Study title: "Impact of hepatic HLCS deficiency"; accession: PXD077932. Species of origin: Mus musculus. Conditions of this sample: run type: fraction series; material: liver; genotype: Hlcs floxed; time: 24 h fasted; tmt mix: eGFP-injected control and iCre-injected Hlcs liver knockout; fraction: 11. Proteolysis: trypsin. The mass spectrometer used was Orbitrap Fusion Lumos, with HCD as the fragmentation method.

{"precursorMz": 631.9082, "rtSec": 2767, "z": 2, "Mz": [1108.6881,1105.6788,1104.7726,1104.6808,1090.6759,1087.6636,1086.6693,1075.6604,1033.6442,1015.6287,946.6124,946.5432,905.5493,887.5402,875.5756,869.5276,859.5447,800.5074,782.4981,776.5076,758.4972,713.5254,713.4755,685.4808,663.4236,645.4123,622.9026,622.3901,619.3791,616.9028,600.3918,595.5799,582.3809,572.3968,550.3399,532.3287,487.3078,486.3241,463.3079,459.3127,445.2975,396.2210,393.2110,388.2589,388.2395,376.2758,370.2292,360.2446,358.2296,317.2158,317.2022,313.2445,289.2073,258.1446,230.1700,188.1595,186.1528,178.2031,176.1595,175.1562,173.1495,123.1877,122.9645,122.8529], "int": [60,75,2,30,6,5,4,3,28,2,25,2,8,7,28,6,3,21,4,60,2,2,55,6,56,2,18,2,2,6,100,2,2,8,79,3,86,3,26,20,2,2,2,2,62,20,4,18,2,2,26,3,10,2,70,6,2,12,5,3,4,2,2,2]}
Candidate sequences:
1. (tmt)-SAVLISSK(tmt)	0.99
Molecular formula: C51[13C]8H105N11[15N]2O16 | Precursor mass error: +0.6 ppm | Intensity explained: 74% | Cleavages seen: 7 of 7 | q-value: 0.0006 | From protein: Trifunctional enzyme subunit alpha, mitochondrial (Hadha, Q8BMS1) | Position in protein: 87-94 | Protein's organism: Mus musculus | Measured neutral mass: 1261.802 Da
Assignments: y1 at 376.2758, y2 at 463.3079, y3 at 550.3399, y4 at 663.4236, y5 at 776.5076, y6 at 875.5756, y7 at 946.6124, b1 at 317.2022, b2 at 388.2395, b3 at 487.3078, b4 at 600.3918, b5 at 713.4755, b6 at 800.5074, b7 at 887.5402, y2-18 at 445.2975, y3-18 at 532.3287, y4-18 at 645.4123, y5-18 at 758.4972, b2-18 at 370.2292, b4-18 at 582.3809, b6-18 at 782.4981, b7-18 at 869.5276, a1 at 289.2073, a2 at 360.2446, a3 at 459.3127, a4 at 572.3968, a5 at 685.4808, a7 at 859.5447, parent-18(2+) at 622.9026, tag ion at 230.1700